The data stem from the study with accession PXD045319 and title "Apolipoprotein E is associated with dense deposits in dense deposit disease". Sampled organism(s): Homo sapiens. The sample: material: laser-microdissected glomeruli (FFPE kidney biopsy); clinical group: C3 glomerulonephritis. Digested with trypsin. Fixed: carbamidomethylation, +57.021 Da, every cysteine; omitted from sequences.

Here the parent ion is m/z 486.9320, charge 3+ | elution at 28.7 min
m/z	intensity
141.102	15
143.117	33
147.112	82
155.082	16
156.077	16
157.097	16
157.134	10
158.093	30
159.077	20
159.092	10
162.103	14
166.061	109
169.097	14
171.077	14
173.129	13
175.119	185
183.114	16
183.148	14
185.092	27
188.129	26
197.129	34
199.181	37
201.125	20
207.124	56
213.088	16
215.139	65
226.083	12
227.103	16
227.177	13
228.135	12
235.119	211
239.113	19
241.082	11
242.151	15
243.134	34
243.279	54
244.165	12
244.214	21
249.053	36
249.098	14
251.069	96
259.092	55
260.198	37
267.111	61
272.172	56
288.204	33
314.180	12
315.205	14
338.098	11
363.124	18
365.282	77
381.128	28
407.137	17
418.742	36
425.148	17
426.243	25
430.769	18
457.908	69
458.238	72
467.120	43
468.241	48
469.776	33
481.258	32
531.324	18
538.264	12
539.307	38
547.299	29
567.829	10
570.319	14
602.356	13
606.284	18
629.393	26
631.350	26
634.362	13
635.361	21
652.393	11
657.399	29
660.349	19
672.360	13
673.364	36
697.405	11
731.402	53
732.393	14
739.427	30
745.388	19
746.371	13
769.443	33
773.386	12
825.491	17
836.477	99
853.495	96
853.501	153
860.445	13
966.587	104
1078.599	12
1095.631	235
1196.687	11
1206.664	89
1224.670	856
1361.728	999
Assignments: 1361.728 (y11) | 1224.670 (y10) | 1095.631 (y9) | 235.119 (b2) | 175.119 (y1) | 853.501 (y7) | 966.587 (y8) | 836.477 (y7-NH3) | 1206.664 (y10-H2O) | 215.139 (internal EL-CO) | 267.111 (internal HE) | 207.124 (a2) | 272.172 (y2) | 259.092 (internal EE) | 539.307 (y4-NH3) | 418.742 (y7-NH3++) | 243.134 (internal EL) | 481.258 (precursor-NH3+++) | 739.427 (y6-NH3) | 158.093 (y1-NH3) | 185.092 (internal PS) | 201.125 (internal SL) | 239.113 (internal HE-CO) | 606.284 (b5) | 157.097 (internal PS-CO) | 183.114 (internal SL-H2O) | 242.151 (internal LQ) | 249.098 (internal HE-H2O) | 173.129 (internal SL-CO) | 672.360 (y11-H2O++) | 1078.599 (y9-NH3) | 652.393 (y5-NH3) | 241.082 (internal EE-H2O)
Interpretation: PHEELPSLQRPR [99%]
Molecular formula: C63H103N21O19 | Theoretical neutral mass: 1457.7739 Da | Bond coverage: 7 of 11 | Protein's organism: Homo sapiens | Measured neutral mass: 1457.774 Da | Stretches of unproven order: P6-R10